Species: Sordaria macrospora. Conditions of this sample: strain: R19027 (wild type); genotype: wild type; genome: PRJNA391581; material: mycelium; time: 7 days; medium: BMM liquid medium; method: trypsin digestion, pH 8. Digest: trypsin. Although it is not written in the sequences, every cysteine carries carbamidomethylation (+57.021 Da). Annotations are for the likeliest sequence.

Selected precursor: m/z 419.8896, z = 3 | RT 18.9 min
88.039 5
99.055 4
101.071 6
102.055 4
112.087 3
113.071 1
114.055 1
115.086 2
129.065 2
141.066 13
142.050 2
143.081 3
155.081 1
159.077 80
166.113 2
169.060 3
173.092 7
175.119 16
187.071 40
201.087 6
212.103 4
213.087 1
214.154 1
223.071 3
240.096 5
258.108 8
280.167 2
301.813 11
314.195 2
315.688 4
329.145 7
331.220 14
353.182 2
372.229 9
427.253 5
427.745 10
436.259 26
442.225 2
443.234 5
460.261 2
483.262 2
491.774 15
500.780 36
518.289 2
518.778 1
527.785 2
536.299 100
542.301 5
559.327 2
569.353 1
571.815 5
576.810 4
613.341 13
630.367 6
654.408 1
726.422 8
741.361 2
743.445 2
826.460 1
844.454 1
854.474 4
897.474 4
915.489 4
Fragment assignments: 175.119 y1, 331.220 y2, 166.113 y2 2+, 460.261 y3, 559.327 y4, 280.167 y4 2+, 630.367 y5, 315.688 y5 2+, 743.445 y6, 372.229 y6 2+, 436.259 y7 2+, 500.780 y8 2+, 536.299 y9 2+, 571.815 y10 2+, 187.071 b2, 258.108 b3, 314.195 y2-NH3, 443.234 y3-NH3, 542.301 y4-NH3, 613.341 y5-NH3, 726.422 y6-NH3, 854.474 y7-NH3, 427.253 y7-H2O 2+, 427.745 y7-NH3 2+, 491.774 y8-H2O 2+, 527.785 y9-NH3 2+, 169.060 b2-H2O, 240.096 b3-H2O, 88.039 a1, 159.077 a2, 115.086 internal AA-CO, 143.081 internal AA, 173.092 internal AE-CO, 201.087 internal AE, 329.145 internal AEQ, 101.071 immonium Q, 102.055 immonium E, 112.087 immonium R-NH3
Candidates:
  DAAEQLAVERR, probability 99%
Molecular formula: C51H88N18O19 | Error: -0.3 ppm | Explained intensity: 87% | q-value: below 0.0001 | Protein: RWD domain-containing protein (SMACR_04245, A0A8S8ZSG6) | Species: Sordaria macrospora | Order taken from the database: none